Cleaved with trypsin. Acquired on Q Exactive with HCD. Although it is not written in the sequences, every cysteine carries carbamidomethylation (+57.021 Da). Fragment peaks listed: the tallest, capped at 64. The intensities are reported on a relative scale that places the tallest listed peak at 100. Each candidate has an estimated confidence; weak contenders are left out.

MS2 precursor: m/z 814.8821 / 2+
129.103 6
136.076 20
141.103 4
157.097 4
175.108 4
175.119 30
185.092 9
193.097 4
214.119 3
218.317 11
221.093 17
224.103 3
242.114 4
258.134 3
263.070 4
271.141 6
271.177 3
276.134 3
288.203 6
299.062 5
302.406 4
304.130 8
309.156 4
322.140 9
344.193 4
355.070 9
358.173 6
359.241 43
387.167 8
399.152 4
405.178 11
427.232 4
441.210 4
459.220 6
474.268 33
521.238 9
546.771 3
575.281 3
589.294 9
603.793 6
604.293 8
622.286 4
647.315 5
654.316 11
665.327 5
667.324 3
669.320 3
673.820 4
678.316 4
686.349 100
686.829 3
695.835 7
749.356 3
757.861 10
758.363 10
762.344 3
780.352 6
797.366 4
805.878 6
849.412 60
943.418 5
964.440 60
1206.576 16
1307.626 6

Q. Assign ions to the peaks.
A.
136.076 imm(Y)
175.119 y_1
193.097 a_2
221.093 b_2
271.177 y_2-17
288.203 y_2
304.130 b_3-18
322.140 b_3
344.193 internal TK[GG]
358.173 internal K[GG]D
359.241 y_3
399.152 internal PDDA
405.178 b_4-18
441.210 internal TK[GG]D-18
459.220 internal TK[GG]D
474.268 y_4
521.238 internal K[GG]DY
589.294 y_5
603.793 y_9^2
604.293 y_9^2 isotope
622.286 internal TK[GG]DY
647.315 b_5-18
654.316 y_10^2
665.327 b_5
669.320 y_6-17
686.349 y_6
695.835 y_11-18^2
762.344 b_6-18
780.352 b_6
805.878 parent-18^2
849.412 y_7
943.418 b_7
964.440 y_8
1206.576 y_9
1307.626 y_10

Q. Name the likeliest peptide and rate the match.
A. {"YGTTK[GG]DYPDDAIR": "near certain"}

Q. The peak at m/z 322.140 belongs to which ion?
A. What appears at m/z 322.140 is b_3, namely the first 3 residues (YGT), charge 1+.